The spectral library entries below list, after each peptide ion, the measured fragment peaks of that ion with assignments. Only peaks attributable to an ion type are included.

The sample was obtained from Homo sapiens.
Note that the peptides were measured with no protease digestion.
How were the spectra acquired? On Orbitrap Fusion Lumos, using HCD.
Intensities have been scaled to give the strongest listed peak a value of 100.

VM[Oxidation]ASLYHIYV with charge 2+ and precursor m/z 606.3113
[110.071, 46%] "immonium H"
[136.076, 69%] "immonium Y"
[183.113, 19%] "b2-CH4SO"
[247.111, 90%] "b2"
[281.150, 61%] "y2"
[318.148, 26%] "b3"
[409.697, 100%] "b7^2+"
[414.213, 38%] "int LYH"
[466.237, 32%] "b8^2+"
[501.244, 30%] "int SLYH"
[531.292, 31%] "y4"
[617.330, 16%] "b6-CH4SO"
[681.328, 22%] "b6"
[694.357, 19%] "y5"
[754.387, 21%] "b7-CH4SO"
[818.387, 41%] "b7"
[894.473, 26%] "y7"
[931.472, 22%] "b8"
[965.508, 86%] "y8"
[1112.545, 34%] "y9"
Match confidence: 0.99

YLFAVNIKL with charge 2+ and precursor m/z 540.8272
[120.081, 33%] "immonium F"
[132.102, 10%] "y1"
[136.076, 74%] "immonium Y"
[219.112, 4%] "int FA"
[228.134, 6%] "int NI"
[233.165, 14%] "int LF-CO"
[242.186, 4%] "y2-H2O"
[249.160, 100%] "a2"
[260.197, 16%] "y2"
[261.160, 7%] "int LF"
[277.154, 32%] "b2"
[285.156, 10%] "int AVN"
[318.181, 3%] "int FAV"
[327.203, 6%] "int VNI"
[373.281, 4%] "y3"
[398.241, 8%] "int AVNI"
[424.223, 3%] "b3"
[432.224, 14%] "int FAVN"
[487.324, 9%] "y4"
[586.392, 15%] "y5"
[657.429, 22%] "y6"
[804.499, 81%] "y7"
[917.583, 12%] "y8"
Match confidence: 0.99

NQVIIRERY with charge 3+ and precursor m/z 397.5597
[136.076, 35%] "immonium Y"
[182.081, 13%] "y1"
[312.167, 7%] "y4^2+"
[368.708, 36%] "y5^2+"
[425.251, 100%] "y6^2+"
[474.785, 36%] "y7^2+"
[530.301, 14%] "y8-NH3^2+"
[538.810, 10%] "y8^2+"
[606.298, 7%] "y4-NH3"
[719.382, 13%] "y5-NH3"
[832.467, 6%] "y6-NH3"
Match confidence: 0.99

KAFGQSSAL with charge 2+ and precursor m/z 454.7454
[120.081, 38%] "immonium F"
[131.081, 7%] "int SA-CO"
[132.102, 100%] "y1"
[159.076, 8%] "int SA"
[200.139, 7%] "b2"
[203.139, 41%] "y2"
[266.647, 12%] "b5^2+"
[301.159, 10%] "b6-H2O^2+"
[333.156, 6%] "int FGQ"
[344.674, 8%] "b7-H2O^2+"
[347.208, 8%] "b3"
[404.229, 6%] "b4"
[515.260, 10%] "b5-NH3"
[532.287, 22%] "b5"
[601.309, 13%] "b6-H2O"
[619.320, 11%] "b6"
[678.357, 7%] "a7"
[688.341, 38%] "b7-H2O"
[706.351, 40%] "b7"
[749.393, 11%] "a8"
[759.377, 23%] "b8-H2O"
[777.389, 71%] "b8"
Match confidence: 0.99